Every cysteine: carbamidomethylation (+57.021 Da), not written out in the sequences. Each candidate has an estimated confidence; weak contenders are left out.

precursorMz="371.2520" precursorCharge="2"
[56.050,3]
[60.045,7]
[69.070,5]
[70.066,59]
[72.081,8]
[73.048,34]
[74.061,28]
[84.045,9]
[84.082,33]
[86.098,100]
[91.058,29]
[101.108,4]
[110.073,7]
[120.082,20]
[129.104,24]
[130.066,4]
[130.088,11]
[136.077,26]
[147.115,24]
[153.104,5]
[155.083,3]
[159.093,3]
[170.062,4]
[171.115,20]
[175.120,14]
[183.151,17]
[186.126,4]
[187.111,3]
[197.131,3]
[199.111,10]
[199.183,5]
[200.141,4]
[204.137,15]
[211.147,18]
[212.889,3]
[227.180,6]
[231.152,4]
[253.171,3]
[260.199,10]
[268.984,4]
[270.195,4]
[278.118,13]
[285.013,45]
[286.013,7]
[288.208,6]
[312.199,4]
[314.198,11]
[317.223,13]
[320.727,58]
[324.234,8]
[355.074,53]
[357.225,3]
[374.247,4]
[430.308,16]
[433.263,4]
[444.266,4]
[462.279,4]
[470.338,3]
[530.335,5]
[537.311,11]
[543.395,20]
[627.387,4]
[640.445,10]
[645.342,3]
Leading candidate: TPLLLGK [99%]
Modified residues: none
Molecular formula: C35H64N8O9
Matched intensity: 56%
Cleavages seen: 6 of 6
Source protein: Malate dehydrogenase, mitochondrial (MDH2, P40926)
Residues: 290-296
Residues the ladder does not order: none
Marked peaks:
86.098	imm L/I
70.066	imm P
320.727	y6 2+
84.082	imm K-NH3
74.061	a1
129.104	y1-H2O
147.115	y1
543.395	y5
171.115	a2
211.147	int(PL)
183.151	int(PL-CO)
430.308	y4
204.137	y2
317.223	y3
130.088	y1-NH3
640.445	y6
199.111	b2
324.234	int(PLL)
227.180	int(LL)
199.183	int(LL-CO)
186.126	y2-H2O
312.199	b3
101.108	imm K
187.111	y2-NH3

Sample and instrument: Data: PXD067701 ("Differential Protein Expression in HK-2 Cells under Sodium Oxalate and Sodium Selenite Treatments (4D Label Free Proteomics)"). This sample is of Homo sapiens origin. Sample conditions: strain: HK-2; material: cells; treatment: sodium oxalate. The protease used was trypsin. Instrument = Q Exactive; fragmentation = HCD.